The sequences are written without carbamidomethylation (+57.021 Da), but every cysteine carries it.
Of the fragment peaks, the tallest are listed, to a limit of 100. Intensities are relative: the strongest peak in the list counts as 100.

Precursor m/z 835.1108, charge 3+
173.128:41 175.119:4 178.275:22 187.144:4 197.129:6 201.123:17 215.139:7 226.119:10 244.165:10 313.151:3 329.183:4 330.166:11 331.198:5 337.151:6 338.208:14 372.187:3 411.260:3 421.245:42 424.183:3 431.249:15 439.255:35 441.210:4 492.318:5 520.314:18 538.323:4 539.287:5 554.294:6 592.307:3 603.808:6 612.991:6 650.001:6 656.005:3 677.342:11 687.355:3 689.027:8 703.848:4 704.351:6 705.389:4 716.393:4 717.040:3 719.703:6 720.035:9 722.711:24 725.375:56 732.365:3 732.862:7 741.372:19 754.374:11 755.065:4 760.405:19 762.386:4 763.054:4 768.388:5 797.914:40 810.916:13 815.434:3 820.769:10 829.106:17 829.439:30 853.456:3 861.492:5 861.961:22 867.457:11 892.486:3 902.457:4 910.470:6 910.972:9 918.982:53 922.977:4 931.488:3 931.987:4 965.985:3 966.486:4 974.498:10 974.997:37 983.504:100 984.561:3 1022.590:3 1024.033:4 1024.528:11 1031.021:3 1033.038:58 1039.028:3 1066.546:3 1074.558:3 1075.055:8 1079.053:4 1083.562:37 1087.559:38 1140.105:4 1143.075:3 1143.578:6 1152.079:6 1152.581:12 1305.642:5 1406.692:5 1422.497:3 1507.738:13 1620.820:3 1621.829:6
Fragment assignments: 175.119 -> y1+, 592.307 -> y5+, 705.389 -> y6+, 861.492 -> y7+, 431.249 -> y7++, 539.287 -> y9++, 603.808 -> y10++, 677.342 -> y11++, 741.372 -> y12++, 797.914 -> y13++, 861.961 -> y14++, 918.982 -> y15++, 983.504 -> y16++, 1033.038 -> y17++, 1083.562 -> y18++, 722.711 -> y18+++, 1140.105 -> y19++, 760.405 -> y19+++, 338.208 -> b3+, 439.255 -> b4+, 538.323 -> b5+, 1022.590 -> b9+, 732.365 -> y12-H2O++, 732.862 -> y12-NH3++, 853.456 -> y14-NH3++, 910.470 -> y15-NH3++, 974.498 -> y16-H2O++, 974.997 -> y16-NH3++, 1024.033 -> y17-H2O++, 1024.528 -> y17-NH3++, 1074.558 -> y18-H2O++, 1075.055 -> y18-NH3++, 421.245 -> b4-H2O+, 520.314 -> b5-H2O+, 892.486 -> b8-NH3+, 197.129 -> a2+, 411.260 -> a4+, 829.106 -> precursor-H2O+++, 829.439 -> precursor-NH3+++, 173.128 -> internal-TV-CO, 187.144 -> internal-LT-CO, 201.123 -> internal-TV, 215.139 -> internal-LT, 330.166 -> internal-TVE, 372.187 -> internal-ENK, 910.972 -> y15-NH3++ iso1
Peptide: [-17.0265]-QILTVENKLQFETDRLSTTQR
P(correct): 99%
PTMs: cyclisation to pyroglutamate on the N-terminus | Formula: C108H179N31O37 | Theoretical neutral mass: 2502.3078 Da | Error: +1.1 ppm | Share of listed intensity explained: 67% | Protein: Structural maintenance of chromosomes protein 1 (SMC1, P32908) | Residues: 824-844 | Protein's organism: Saccharomyces cerevisiae | Measured neutral mass: 2502.311 Da | Order not fixed by the main ion series: Q1-I2, T13-D14, S17-Q20

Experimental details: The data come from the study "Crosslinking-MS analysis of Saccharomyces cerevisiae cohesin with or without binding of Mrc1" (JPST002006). The sample material stems from Saccharomyces cerevisiae. Sample details: material: purified proteins (cohesin, Tof1-Csm3, Chl1); treatment: with Mrc1; extract: size exclusion chromatography crosslink enrichment; fraction: SEC fraction 7. The peptides result from digestion with trypsin. Spectra from Orbitrap Fusion Lumos.